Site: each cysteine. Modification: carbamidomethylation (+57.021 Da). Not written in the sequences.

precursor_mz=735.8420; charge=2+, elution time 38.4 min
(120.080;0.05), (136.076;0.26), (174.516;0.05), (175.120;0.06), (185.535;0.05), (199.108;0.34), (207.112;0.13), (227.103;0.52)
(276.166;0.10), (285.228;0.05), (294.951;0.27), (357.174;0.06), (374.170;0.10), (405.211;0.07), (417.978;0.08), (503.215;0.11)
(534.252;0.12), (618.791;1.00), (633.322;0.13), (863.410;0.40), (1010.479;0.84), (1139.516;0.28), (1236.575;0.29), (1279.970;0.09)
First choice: YAPEFETVEETR
Estimated confidence: very high
Modified residues: none
Precursor error: +1.4 ppm
Share of listed intensity explained: 88%
Source protein: RNA-binding protein 48 (RBM48, Q5RL73)
Organism: Homo sapiens
Observed mass: 1469.669 Da
Order not shown by the fragments: Y1-A2, E6-T7
Fragment assignments: 120.080 = imm. F | 136.076 = imm. Y | 175.120 = y1 | 199.108 = int. PE-CO | 207.112 = a2 | 227.103 = int. PE | 276.166 = y2 | 374.170 = int. PEF | 405.211 = y3 | 503.215 = int. PEFE | 534.252 = y4 | 618.791 = y10++ | 633.322 = y5 | 863.410 = y7 | 1010.479 = y8 | 1139.516 = y9 | 1236.575 = y10

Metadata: Source organism: Homo sapiens. MS/MS fragmentation: HCD.